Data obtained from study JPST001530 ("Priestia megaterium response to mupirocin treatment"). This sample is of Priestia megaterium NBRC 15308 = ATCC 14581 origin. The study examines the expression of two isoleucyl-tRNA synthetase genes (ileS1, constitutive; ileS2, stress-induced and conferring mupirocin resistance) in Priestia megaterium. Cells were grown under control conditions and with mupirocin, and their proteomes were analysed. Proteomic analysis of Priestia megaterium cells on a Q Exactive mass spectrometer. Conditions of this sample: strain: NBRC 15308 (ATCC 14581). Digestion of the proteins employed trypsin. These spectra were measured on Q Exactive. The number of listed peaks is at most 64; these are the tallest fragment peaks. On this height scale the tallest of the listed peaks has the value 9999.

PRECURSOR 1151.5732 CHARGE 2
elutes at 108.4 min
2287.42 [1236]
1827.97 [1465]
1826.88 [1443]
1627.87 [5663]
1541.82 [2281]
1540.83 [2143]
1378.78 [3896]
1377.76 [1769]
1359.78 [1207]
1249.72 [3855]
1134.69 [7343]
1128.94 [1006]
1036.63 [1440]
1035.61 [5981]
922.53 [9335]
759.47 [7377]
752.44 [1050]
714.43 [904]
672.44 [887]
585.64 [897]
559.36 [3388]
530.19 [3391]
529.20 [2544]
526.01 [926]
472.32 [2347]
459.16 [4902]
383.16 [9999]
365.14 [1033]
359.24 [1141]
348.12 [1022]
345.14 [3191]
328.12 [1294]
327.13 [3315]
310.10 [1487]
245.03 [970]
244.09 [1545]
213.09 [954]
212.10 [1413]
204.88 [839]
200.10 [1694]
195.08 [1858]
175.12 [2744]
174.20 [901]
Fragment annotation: 175.12 y1; 359.24 y3; 472.32 y4; 559.36 y5; 672.44 y6; 759.47 y7; 922.53 y8; 1035.61 y9; 1134.69 y10; 1249.72 y11; 1377.76 y12; 1540.83 y13; 1627.87 y14; 345.14 b3; 1359.78 y12-H2O; 212.10 b2-H2O; 213.09 b2-NH3; 327.13 b3-H2O; 328.12 b3-NH3; 459.16 b4-NH3; 529.20 b5-H2O; 530.19 b5-NH3; 200.10 internal AQ; 244.09 internal QD; 348.12 internal TDM
Assignment: QTDMAQSYQDVLYSLSLLAR (prob. 99%)
Mods: none
Chemical formula: C100H160N26O34S
Calculated monoisotopic mass: 2301.1311 Da
Explained intensity: 71%
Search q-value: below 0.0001
Taxon: Priestia megaterium
Measured neutral mass: 2301.132 Da
Order not shown by the fragments: Q1-D3, M4-Q6, L18-A19